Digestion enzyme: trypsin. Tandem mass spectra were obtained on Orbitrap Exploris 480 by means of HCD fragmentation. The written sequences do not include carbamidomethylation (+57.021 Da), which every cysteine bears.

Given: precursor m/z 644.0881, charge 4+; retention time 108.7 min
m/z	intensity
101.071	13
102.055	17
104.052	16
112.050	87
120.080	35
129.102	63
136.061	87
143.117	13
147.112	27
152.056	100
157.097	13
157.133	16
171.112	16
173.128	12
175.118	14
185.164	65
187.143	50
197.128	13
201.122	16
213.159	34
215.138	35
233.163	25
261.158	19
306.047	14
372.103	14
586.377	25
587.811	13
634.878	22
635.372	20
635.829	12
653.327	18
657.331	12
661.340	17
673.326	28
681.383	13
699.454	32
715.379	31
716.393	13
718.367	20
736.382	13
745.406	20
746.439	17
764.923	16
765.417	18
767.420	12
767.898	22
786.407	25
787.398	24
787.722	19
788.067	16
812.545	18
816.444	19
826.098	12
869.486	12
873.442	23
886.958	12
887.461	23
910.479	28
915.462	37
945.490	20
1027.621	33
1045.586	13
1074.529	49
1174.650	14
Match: VLN(-nh3)DKFGILDGLMTTVHSTTATQK [0.25]
Precursor neutral mass: 2572.323 Da
Fragment assignments:
185.164,a(2)
129.102,y(1)-H2O
120.080,F immonium
213.159,b(2)
910.479,b(17)-H2O(2+)
147.112,y(1)
873.442,y(8)
718.367,y(7)-H2O
787.722,y(22)(3+)
653.327,y(12)(2+)
104.052,M immonium
736.382,y(7)
101.071,Q immonium
587.811,y(11)(2+)